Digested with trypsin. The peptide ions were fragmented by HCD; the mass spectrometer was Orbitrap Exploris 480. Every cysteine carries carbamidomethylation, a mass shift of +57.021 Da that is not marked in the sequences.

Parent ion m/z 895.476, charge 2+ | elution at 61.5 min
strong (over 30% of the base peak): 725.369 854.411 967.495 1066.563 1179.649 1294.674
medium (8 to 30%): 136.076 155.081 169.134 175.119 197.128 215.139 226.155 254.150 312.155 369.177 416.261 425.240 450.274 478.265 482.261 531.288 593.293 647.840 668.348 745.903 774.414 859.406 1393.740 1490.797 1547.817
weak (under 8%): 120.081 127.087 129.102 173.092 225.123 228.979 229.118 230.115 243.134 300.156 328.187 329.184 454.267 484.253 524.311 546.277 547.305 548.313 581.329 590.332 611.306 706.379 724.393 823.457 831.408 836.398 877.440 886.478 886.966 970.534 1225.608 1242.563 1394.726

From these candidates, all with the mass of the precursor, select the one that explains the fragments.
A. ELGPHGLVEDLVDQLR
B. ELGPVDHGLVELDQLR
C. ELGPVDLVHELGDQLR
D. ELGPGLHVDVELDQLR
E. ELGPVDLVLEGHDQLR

Answer: E, ELGPVDLVLEGHDQLR.

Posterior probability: 99%
Peak labels: 175.119 y1, 416.261 y3, 531.288 y4, 668.348 y5, 725.369 y6, 854.411 y7, 967.495 y8, 484.253 y8²⁺, 1066.563 y9, 1179.649 y10, 590.332 y10²⁺, 1294.674 y11, 647.840 y11²⁺, 1393.740 y12, 1490.797 y13, 745.903 y13²⁺, 1547.817 y14, 774.414 y14²⁺, 243.134 b2, 300.156 b3, 611.306 b6, 724.393 b7, 823.457 b8, 836.398 y7-H2O, 581.329 y10-H2O²⁺, 225.123 b2-H2O, 478.265 b5-H2O, 593.293 b6-H2O, 706.379 b7-H2O, 215.139 a2, 886.478 prec-H2O²⁺, 886.966 prec-NH3²⁺, 127.087 GP-CO internal, 155.081 GP internal, 169.134 PV-CO internal, 197.128 PV internal, 229.118 DL internal, 254.150 GPV internal, 312.155 PVD internal, 328.187 VDL internal, 369.177 GPVD internal, 425.240 PVDL internal, 524.311 PVDLV internal